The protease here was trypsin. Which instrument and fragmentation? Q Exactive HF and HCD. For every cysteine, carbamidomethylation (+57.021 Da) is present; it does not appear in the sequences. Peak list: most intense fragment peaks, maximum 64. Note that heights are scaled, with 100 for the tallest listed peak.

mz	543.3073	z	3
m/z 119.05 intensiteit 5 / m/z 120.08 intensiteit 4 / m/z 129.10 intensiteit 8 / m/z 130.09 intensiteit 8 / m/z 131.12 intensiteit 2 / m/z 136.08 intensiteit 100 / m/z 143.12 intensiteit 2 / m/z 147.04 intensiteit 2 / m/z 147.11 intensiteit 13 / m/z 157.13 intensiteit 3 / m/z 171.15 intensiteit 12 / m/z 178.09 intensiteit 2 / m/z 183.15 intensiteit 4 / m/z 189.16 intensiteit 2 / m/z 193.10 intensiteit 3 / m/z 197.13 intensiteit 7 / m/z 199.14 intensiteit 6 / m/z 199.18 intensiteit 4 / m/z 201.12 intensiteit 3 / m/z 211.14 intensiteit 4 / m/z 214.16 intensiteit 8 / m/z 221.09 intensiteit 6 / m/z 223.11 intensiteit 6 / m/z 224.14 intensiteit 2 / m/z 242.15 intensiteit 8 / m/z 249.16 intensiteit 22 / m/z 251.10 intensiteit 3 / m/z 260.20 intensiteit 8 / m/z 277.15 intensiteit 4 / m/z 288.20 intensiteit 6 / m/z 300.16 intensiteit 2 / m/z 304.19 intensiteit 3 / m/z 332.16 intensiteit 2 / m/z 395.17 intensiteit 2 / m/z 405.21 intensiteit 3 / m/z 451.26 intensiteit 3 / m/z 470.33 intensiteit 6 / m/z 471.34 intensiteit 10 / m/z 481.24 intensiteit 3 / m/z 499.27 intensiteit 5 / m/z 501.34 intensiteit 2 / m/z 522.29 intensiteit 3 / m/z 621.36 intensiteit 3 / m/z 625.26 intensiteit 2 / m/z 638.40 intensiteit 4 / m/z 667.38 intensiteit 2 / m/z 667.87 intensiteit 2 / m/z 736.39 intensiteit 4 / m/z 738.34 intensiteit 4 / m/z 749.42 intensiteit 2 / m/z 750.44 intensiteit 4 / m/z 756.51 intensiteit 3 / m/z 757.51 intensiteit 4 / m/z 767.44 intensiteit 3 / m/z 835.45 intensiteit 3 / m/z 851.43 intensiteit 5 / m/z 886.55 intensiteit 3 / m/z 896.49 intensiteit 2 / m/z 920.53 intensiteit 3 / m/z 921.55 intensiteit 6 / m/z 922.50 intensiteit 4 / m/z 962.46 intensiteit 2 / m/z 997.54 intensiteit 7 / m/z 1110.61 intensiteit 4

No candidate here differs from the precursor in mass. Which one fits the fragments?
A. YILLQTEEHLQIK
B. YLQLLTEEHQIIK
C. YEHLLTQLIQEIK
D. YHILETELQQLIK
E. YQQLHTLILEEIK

The answer is B.

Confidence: secure
Peak identities:
mz,ion
129.10,y(1)-H2O
130.09,y(1)-NH3
136.08,immonium Y
147.11,y(1)
214.16,internal LQ-CO
242.15,internal LQ
249.16,a(2)
260.20,y(2)
277.15,b(2)
395.17,internal EHQ
405.21,b(3)
451.26,y(11)^3
499.27,y(8)^2
501.34,y(4)
638.40,y(5)
667.38,y(11)-H2O^2
667.87,y(11)-NH3^2
749.42,y(6)-H2O
767.44,y(6)
896.49,y(7)
997.54,y(8)
1110.61,y(9)